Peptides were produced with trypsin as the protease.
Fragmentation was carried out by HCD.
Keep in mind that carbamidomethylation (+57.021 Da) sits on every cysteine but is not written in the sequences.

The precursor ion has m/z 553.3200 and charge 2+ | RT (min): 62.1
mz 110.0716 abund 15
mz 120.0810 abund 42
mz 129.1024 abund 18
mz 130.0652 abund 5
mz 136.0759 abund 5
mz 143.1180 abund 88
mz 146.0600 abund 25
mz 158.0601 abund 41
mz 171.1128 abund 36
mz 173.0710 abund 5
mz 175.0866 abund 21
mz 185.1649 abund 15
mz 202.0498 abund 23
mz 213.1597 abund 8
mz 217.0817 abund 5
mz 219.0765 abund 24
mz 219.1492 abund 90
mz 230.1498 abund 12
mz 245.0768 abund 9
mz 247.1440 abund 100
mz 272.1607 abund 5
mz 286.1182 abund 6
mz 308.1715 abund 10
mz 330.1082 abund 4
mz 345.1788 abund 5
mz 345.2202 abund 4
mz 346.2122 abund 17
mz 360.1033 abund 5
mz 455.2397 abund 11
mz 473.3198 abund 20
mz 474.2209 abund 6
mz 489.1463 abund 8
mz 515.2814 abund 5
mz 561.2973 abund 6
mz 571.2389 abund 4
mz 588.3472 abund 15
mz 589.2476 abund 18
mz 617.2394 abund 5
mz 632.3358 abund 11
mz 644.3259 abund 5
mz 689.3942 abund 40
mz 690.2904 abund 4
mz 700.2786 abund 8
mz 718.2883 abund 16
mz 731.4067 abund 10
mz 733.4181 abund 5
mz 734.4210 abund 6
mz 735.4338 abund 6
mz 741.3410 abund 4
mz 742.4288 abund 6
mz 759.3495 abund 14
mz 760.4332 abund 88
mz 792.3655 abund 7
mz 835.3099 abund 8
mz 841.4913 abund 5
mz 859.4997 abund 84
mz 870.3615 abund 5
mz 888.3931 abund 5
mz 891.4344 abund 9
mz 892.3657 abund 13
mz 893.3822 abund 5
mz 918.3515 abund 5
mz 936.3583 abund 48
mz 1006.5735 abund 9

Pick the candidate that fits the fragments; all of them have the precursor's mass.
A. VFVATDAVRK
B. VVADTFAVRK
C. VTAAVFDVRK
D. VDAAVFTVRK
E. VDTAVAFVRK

A, namely VFVATDAVRK. The counts of b and y ions that match are 8 for A, 2 for B, 2 for C, 1 for D and 1 for E.

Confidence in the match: near certain, 99%
Ions assigned:
| m/z | ion |
|---|---|
| 473.3198 | y4+ |
| 588.3472 | y5+ +D |
| 689.3942 | y6+ +T |
| 760.4332 | y7+ +A |
| 859.4997 | y8+ +V |
| 1006.5735 | y9+ +F |
| 247.1440 | b2+ +VF |
| 346.2122 | b3+ +V |
| 129.1024 | y1-H2O+ |
| 841.4913 | y8-H2O+ |
| 219.1492 | a2+ |
| 143.1180 | VA-CO internal |
| 171.1128 | VA internal |
| 217.0817 | TD internal |
| 272.1607 | VAT internal |
| 120.0810 | Imm-F |